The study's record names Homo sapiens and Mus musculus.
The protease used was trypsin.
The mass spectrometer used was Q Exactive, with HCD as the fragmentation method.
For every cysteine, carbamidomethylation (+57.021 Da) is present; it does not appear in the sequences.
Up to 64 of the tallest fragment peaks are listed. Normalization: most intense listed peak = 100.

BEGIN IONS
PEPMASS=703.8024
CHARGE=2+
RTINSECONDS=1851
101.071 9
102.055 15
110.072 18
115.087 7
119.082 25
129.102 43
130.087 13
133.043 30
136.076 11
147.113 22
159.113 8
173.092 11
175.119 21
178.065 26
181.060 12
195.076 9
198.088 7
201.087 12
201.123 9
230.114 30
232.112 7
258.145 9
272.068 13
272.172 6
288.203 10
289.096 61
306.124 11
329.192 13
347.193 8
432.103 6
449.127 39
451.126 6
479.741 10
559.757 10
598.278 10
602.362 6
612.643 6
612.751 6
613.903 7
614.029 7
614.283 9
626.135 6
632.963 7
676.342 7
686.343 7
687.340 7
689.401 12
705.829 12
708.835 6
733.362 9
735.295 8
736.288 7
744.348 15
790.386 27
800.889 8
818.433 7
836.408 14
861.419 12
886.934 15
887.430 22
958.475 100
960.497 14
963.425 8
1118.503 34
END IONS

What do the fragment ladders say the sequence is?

The precursor at m/z 703.8024, charge 2+, has a neutral mass of 1405.590 Da.

y ions in order from the C-terminus, measured from water plus a proton (19.018):
y1 175.119: +156.101 = R
y2 272.172: +97.053 = P
y3 329.192: +57.020 = G
y? 676.342: +347.150 = an open gap
y? 733.362: +57.020 = G
y? 790.386: +57.024 = G
y? 861.419: +71.033 = A
y? 958.475: +97.056 = P
y? 1118.503: +160.028 = C(+57.02)
Interval from the last y ion to the full peptide (MH+): 288.09 = perhaps C(+57.02) + Q (order unknown)

For the b series, read from the N-terminus and start from a proton (1.007):
b2 289.096: +288.089 = perhaps C(+57.02) + Q (order unknown)
b3 449.127: +160.031 = C(+57.02)

Combined: <gap 288.089>CPAGG<gap 347.150>GPR. These steps give only the mass of each gap.

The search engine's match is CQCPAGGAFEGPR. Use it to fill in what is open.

The gap of 288.089 is C[Carbamidomethyl]Q, calculated 288.089.
The gap of 347.150 is AFE, calculated 347.148.
Calculated mass 1405.587 Da; observed 1405.590 Da.

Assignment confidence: 99%
Annotation: imm. Q at 101.071, imm. E at 102.055, a1 at 133.043, y1 at 175.119, b2-17 at 272.068, y2 at 272.172, b2 at 289.096, y3 at 329.192, b3-17 at 432.103, b3 at 449.127, y10^2 at 479.741, y11^2 at 559.757, y6 at 676.342, y7 at 733.362, y8 at 790.386, y9 at 861.419, y10 at 958.475, y11 at 1118.503